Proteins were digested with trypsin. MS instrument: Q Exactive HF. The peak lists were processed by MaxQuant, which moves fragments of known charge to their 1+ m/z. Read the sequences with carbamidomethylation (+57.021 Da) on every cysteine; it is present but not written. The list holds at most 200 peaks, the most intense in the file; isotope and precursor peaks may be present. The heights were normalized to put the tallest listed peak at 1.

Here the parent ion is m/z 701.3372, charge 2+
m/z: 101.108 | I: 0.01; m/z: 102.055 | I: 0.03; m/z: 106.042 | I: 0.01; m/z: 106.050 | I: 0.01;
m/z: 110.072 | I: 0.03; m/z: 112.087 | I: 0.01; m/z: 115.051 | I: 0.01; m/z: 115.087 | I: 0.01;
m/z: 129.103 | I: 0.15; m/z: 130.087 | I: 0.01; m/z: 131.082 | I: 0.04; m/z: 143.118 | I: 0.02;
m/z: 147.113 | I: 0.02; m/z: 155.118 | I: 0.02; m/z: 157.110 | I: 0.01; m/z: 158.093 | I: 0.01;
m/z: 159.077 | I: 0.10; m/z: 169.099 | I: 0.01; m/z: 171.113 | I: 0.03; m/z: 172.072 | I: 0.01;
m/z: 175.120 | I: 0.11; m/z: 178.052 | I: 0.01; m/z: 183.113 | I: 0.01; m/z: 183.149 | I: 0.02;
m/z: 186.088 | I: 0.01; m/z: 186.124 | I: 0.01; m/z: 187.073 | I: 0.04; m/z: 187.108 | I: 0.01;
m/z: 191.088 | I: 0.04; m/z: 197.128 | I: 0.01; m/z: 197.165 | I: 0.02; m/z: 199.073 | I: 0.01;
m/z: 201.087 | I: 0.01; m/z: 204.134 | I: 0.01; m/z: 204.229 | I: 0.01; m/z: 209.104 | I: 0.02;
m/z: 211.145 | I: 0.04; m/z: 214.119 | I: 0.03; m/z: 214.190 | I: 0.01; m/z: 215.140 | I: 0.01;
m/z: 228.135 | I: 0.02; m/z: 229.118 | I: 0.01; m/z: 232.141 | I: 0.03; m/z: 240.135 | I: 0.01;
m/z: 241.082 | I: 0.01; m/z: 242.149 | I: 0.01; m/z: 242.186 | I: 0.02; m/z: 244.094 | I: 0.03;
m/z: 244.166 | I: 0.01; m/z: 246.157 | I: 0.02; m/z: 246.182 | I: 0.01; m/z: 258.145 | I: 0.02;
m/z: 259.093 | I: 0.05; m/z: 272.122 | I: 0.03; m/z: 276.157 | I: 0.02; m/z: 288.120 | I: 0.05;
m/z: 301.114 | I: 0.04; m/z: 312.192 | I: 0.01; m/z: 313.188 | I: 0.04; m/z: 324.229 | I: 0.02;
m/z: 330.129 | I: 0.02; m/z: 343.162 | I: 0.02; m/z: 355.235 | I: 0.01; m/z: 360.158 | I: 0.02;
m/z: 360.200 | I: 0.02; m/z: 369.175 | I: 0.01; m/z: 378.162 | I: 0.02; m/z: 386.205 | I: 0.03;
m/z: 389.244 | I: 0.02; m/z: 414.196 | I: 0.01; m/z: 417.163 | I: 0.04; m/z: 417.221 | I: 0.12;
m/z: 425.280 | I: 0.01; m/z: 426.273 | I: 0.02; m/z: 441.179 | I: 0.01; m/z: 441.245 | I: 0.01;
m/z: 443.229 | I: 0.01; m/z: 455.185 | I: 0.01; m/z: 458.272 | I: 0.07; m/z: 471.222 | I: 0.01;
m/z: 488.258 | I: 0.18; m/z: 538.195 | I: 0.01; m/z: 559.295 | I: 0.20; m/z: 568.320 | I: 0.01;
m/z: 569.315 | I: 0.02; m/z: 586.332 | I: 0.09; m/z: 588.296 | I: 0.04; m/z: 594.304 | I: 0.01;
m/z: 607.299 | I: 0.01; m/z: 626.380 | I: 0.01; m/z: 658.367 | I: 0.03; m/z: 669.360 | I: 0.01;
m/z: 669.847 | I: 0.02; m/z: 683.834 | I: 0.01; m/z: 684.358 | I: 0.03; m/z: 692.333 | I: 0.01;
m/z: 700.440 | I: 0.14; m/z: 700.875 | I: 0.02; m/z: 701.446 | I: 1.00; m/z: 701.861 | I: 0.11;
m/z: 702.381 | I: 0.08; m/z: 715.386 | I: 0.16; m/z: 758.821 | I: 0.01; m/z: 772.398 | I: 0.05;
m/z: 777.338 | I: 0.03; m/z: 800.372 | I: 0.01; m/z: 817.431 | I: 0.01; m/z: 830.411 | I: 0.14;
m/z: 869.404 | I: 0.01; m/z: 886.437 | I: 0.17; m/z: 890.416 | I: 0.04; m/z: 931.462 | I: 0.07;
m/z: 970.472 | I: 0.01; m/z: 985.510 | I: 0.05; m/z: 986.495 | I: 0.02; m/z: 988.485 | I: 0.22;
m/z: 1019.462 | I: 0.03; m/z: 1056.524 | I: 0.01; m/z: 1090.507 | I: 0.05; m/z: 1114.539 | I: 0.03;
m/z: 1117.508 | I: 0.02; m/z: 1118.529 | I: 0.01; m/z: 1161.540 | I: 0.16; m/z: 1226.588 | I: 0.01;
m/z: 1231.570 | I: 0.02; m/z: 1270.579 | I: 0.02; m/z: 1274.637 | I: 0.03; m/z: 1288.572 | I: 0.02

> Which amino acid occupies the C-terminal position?
R, arginine.

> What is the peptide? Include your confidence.
LGGGEGTDGVAAGGAGR (firm, 99%)

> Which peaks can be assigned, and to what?
102.055 [immonium E]; 112.087 [immonium R-17]; 143.118 [a(2)]; 157.110 [y(1)-18]; 158.093 [y(1)-17]; 171.113 [b(2)]; 172.072 [int GGG]; 175.120 [y(1)]; 186.088 [int AGG]; 228.135 [b(3)]; 232.141 [y(2)]; 242.149 [int VAA]; 244.094 [int GGE]; 272.122 [int DGV]; 288.120 [int EGT]; 301.114 [int GGGE]; 343.162 [int DGVA]; 360.200 [y(4)]; 386.205 [a(5)]; 414.196 [b(5)]; 417.221 [y(5)]; 443.229 [a(6)]; 471.222 [b(6)]; 488.258 [y(6)]; 559.295 [y(7)]; 658.367 [y(8)]; 692.333 [precursor-18^2]; 715.386 [y(9)]; 830.411 [y(10)]; 931.462 [y(11)]; 970.472 [y(12)-18]; 988.485 [y(12)]; 1231.570 [y(15)]; 1270.579 [y(16)-18]